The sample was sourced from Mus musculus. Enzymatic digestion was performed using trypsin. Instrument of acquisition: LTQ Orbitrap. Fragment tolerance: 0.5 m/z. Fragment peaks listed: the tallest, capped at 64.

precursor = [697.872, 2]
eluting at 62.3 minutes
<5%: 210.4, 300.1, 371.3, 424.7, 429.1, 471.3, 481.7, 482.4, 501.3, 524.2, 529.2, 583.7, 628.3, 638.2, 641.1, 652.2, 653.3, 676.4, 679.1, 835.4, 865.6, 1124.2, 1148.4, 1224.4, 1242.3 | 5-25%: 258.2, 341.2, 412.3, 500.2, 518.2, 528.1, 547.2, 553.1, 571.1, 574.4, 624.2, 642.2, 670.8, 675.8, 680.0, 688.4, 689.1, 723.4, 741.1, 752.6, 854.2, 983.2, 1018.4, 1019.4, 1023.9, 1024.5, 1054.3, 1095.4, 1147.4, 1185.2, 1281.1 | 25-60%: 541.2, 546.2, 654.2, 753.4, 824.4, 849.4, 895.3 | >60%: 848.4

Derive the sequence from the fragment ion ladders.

At charge 2+, a precursor m/z of 697.872 gives a neutral mass of 1393.729 Da.

y series, reading in from the C-terminus, initial value water plus a proton (19.018):
y(n) 341.2: +322.2 = residues not identified by this step
y(n) 412.3: +71.1 = A
y(n) 541.2: +128.9 = E
y(n) 654.2: +113.0 = L/I
y(n) 753.4: +99.2 = V
y(n) 824.4: +71.0 = A
y(n) 895.3: +70.9 = A
y(n) 1024.5: +129.2 = E
y(n) 1095.4: +70.9 = A
Step from the last y ion to MH+: 299.3 = a gap (could be L/I + W, in either order)

b ladder, starting at 1.007 for a proton, read from the N-terminus:
b(n) 300.1: +299.1 = a gap (could be L/I + W, in either order)
b(n) 500.2: +200.1 = a gap (could be A + E, or L/I + S, or T + V, in either order)
b(n) 571.1: +70.9 = A
b(n) 642.2: +71.1 = A
b(n) 741.1: +98.9 = V
b(n) 854.2: +113.1 = L/I
b(n) 983.2: +129.0 = E
b(n) 1054.3: +71.1 = A
b(n) 1185.2: +130.9 = M
b(n) 1242.3: +57.1 = G
Last b -> MH+ - H2O (whole peptide): 134.4 = residues not identified by this step

That gives [gap 299.1]AEAAVLEAMG[gap 134.4]; these steps do not settle the rest. I and L are not distinguished.

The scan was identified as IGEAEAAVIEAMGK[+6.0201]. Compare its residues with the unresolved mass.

299.1 Da is IGE, whose residues add up to 299.148.
134.4 Da is K[+6.0201], whose residues add up to 134.115.
The peptide's calculated mass is 1393.722 Da.

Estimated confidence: high
Peak assignments: 300.1 -> b3, 341.2 -> y3, 412.3 -> y4, 500.2 -> b5, 501.3 -> b5 iso1, 524.2 -> y5-NH3, 541.2 -> y5, 553.1 -> b6-H2O, 571.1 -> b6, 624.2 -> b7-H2O, 641.1 -> y13^2+, 642.2 -> b7, 654.2 -> y6, 689.1 -> precursor-H2O^2+, 723.4 -> b8-H2O, 741.1 -> b8, 753.4 -> y7, 824.4 -> y8, 854.2 -> b9, 895.3 -> y9, 983.2 -> b10, 1024.5 -> y10, 1054.3 -> b11, 1095.4 -> y11, 1185.2 -> b12, 1242.3 -> b13